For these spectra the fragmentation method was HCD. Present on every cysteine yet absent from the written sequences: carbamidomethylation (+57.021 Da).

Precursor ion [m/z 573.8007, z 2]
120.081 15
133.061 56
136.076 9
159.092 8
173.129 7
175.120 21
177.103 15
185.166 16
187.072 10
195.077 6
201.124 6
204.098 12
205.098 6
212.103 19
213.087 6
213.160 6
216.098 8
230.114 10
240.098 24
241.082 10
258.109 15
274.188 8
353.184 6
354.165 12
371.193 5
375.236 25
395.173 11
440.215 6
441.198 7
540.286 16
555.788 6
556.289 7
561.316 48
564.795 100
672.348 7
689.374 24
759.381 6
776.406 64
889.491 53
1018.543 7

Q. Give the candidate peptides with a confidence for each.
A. QELSQWTVR
Confidence: 0.99

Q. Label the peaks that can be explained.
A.
immonium W 159.092
internal LS-CO 173.129
y1+ 175.120
internal LS 201.124
internal SQ 216.098
a2+ 230.114
b2-H2O+ 240.098
b2-NH3+ 241.082
b2+ 258.109
y2+ 274.188
b3-H2O+ 353.184
b3-NH3+ 354.165
b3+ 371.193
y3+ 375.236
b4-H2O+ 440.215
b4-NH3+ 441.198
y4+ 561.316
prec-H2O++ 564.795
y5-NH3+ 672.348
y5+ 689.374
y6-NH3+ 759.381
y6+ 776.406
y7+ 889.491
y8+ 1018.543

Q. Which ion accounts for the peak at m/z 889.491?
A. The signal at m/z 889.491 corresponds to y7+, namely the last 7 residues (LSQWTVR), charge 1+.